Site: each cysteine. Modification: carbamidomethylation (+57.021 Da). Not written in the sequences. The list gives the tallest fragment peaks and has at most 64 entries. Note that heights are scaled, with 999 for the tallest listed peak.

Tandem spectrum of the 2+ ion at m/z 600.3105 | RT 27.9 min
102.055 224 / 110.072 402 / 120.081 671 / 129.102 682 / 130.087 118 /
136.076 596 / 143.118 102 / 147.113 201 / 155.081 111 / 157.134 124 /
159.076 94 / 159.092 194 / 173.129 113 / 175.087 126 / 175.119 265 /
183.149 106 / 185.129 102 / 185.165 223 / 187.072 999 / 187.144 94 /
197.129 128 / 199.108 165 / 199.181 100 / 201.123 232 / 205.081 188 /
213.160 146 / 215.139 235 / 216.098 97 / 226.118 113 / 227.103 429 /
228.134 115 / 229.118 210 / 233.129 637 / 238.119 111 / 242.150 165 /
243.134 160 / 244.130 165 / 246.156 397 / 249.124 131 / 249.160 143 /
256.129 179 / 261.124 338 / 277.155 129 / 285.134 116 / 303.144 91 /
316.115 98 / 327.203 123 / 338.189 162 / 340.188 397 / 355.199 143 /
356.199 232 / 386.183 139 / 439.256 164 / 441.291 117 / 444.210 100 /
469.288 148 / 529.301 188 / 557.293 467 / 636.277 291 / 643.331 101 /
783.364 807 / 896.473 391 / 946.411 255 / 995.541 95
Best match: KDEAIPELVEG
Assignment confidence: 0.99
Precursor neutral mass: 1198.606 Da
Termini: one end was not made by the enzyme
Order taken from the database: K1-D2, E3-A4, P6-L8, E10-G11
Explained peaks: 187.072 y2-H2O, 557.293 b5, 227.103 b2-NH3, 340.188 int. IPE, 896.473 b8, 102.055 immonium E, 205.081 y2, 529.301 a5, 244.130 b2, 439.256 int. PELV, 226.118 b2-H2O, 643.331 y6, 444.210 b4, 316.115 int. DEA, 995.541 b9

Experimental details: Source organism: Saccharomyces cerevisiae. The study asks how glucose availability, via the Ras-cAMP-PKA pathway, regulates histone H3K4 trimethylation through phosphorylation of the demethylase Jhd2 by the PKA subunit Tpk2. Affinity purification-mass spectrometry of tagged Jhd2 and Tpk2 from yeast was used to find interacting proteins and to map Jhd2 phosphorylation sites (S321, S340). Conditions of this sample: material: affinity-purified protein complexes from cell lysate; medium: YPD rich medium; time: grown to OD600 1.0; extract: anti-FLAG or IgG bead affinity purification, on-bead trypsin digest. Proteins were proteolysed with trypsin. Tandem mass spectra were obtained on Q Exactive HF by means of HCD fragmentation.